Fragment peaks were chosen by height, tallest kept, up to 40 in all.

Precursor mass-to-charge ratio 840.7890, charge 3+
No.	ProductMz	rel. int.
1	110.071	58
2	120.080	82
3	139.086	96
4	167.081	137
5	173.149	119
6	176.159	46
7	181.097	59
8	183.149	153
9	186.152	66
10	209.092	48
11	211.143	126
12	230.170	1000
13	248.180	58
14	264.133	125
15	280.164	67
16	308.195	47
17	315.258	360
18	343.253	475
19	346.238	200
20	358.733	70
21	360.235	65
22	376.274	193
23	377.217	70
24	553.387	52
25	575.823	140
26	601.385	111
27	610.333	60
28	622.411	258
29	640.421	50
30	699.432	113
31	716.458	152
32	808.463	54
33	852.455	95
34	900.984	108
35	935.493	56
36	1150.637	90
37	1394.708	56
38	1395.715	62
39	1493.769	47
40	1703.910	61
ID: [TMT6plex]-LPLS[Phospho]PPLVEDSAFEPSRK[TMT6plex]
Estimated probability: 99%
Cleavages seen: 9 of 17; Protein: Molybdopterin synthase catalytic subunit (MOCS2, O96007); Location: 17-34; Taxon: Homo sapiens; Measured neutral mass: 2519.345 Da; Residues whose order the peaks leave open: P2-L3, P6-L7, E9-D10, S11-E14, P15-R17
Peaks accounted for: 120.080 -> immonium F, 183.149 -> int PL-CO, 211.143 -> int PL, 230.170 -> tag ion, 308.195 -> int PPL, 315.258 -> a_1, 343.253 -> b_1, 358.733 -> y_4++, 376.274 -> y_1, 553.387 -> b_3, 575.823 -> y_8++, 622.411 -> b_4-H3PO4, 699.432 -> y_4-NH3, 716.458 -> y_4, 852.455 -> y_13++, 900.984 -> y_14++, 935.493 -> y_15-H3PO4++, 1150.637 -> y_8, 1394.708 -> y_10, 1395.715 -> y_10 iso1, 1493.769 -> y_11, 1703.910 -> y_13

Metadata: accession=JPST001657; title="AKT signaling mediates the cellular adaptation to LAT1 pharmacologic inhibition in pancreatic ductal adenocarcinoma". The biological material was derived from Homo sapiens. The proteins had been digested by trypsin. Acquired on Q Exactive.